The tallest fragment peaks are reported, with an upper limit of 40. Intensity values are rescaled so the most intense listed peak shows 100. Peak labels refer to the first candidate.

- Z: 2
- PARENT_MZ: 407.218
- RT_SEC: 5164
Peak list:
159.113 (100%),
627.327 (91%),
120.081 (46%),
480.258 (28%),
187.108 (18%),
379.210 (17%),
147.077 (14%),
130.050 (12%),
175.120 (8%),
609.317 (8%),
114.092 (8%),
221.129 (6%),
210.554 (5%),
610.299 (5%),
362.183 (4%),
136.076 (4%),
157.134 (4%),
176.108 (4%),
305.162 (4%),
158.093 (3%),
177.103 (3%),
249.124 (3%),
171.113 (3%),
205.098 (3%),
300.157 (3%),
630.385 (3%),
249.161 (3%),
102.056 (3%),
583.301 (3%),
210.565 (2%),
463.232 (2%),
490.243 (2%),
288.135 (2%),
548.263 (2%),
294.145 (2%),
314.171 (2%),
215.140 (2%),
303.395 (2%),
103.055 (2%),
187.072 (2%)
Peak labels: y1 +R (175.120); y3 +GF (379.210); y4 +T (480.258); y5 +F (627.327); y5++ (314.171); b2 +SV (187.108); y1-NH3 (158.093); y2-NH3 (305.162); y3-NH3 (362.183); y4-NH3 (463.232); y5-H2O (609.317); y5-NH3 (610.299); a2 (159.113); int. GF-CO (177.103); int. GF (205.098); int. FT-CO (221.129); int. FT (249.124); F immonium (120.081)
Sequences that fit: {"SVFTGFR": "very strong"}
Modifications: none
Chemical formula: C38H56N10O10
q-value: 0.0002
Protein match: Phosphate carrier protein, mitochondrial (Mpcp1, Q7JUS9)
Residues: 112-118
Species: Drosophila melanogaster
Neutral mass: 812.421 Da
Order not shown by the fragments: S1-V2, G5-F6

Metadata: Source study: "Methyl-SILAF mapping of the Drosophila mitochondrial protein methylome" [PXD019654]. The sample was sourced from Drosophila melanogaster. Protein cleavage by trypsin. Ions fragmented via HCD.